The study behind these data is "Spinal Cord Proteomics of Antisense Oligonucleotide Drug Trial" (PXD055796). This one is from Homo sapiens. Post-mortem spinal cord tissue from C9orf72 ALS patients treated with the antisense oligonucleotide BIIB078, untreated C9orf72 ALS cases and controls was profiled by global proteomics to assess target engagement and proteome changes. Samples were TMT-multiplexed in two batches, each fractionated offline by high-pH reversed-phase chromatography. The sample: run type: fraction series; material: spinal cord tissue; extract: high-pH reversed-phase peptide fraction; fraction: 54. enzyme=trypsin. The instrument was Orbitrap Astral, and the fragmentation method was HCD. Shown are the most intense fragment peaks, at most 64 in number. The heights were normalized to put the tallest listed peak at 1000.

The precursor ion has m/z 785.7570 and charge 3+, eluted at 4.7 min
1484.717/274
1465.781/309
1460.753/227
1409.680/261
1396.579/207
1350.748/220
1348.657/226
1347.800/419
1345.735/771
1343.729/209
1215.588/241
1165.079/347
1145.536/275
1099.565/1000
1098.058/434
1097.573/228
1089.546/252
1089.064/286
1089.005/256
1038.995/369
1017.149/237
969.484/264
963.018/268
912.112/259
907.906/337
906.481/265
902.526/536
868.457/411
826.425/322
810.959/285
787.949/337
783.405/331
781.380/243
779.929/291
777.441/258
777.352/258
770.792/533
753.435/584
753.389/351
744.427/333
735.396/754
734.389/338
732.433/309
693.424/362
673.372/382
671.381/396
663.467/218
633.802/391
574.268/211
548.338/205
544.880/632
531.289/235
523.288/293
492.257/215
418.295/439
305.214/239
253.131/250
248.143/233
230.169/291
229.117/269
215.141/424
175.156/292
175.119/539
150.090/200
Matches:
  (+304.21)-LSDDN(+0.98)TIGK(+304.21)EEIQQR	98%
Modifications: a TMTpro tag on the N-terminus, deamidation on N5 and a TMTpro tag on K9; Chemical formula: C87[13C]14H169N23[15N]4O36; Calculated mass: 2354.2575 Da; Intensity explained: 23%; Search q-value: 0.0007; Species: Homo sapiens; Observed mass: 2354.249 Da; Residues whose order the peaks leave open: S2-D3, T6-K9
Peaks accounted for:
1484.717/274 unknown
1465.781/309 unknown
1460.753/227 unknown
1409.680/261 unknown
1396.579/207 unknown
1350.748/220 unknown
1348.657/226 unknown
1347.800/419 unknown
1345.735/771 unknown
1343.729/209 unknown
1215.588/241 unknown
1165.079/347 unknown
1145.536/275 unknown
1099.565/1000 unknown
1098.058/434 unknown
1097.573/228 unknown
1089.546/252 unknown
1089.064/286 unknown
1089.005/256 unknown
1038.995/369 unknown
1017.149/237 unknown
969.484/264 y14++
963.018/268 b12++
912.112/259 unknown
907.906/337 unknown
906.481/265 b11++
902.526/536 unknown
868.457/411 y12++
826.425/322 unknown
810.959/285 y11++
787.949/337 unknown
783.405/331 unknown
781.380/243 unknown
779.929/291 unknown
777.441/258 b9++
777.352/258 unknown
770.792/533 unknown
753.435/584 y10++
753.389/351 unknown
744.427/333 y10-H2O++
735.396/754 b4
734.389/338 unknown
732.433/309 unknown
693.424/362 unknown
673.372/382 y5
671.381/396 unknown
663.467/218 unknown
633.802/391 unknown
574.268/211 unknown
548.338/205 unknown
544.880/632 unknown
531.289/235 unknown
523.288/293 unknown
492.257/215 unknown
418.295/439 b1
305.214/239 intact tag
253.131/250 unknown
248.143/233 unknown
230.169/291 unknown
229.117/269 unknown
215.141/424 unknown
175.156/292 unknown
175.119/539 y1
150.090/200 unknown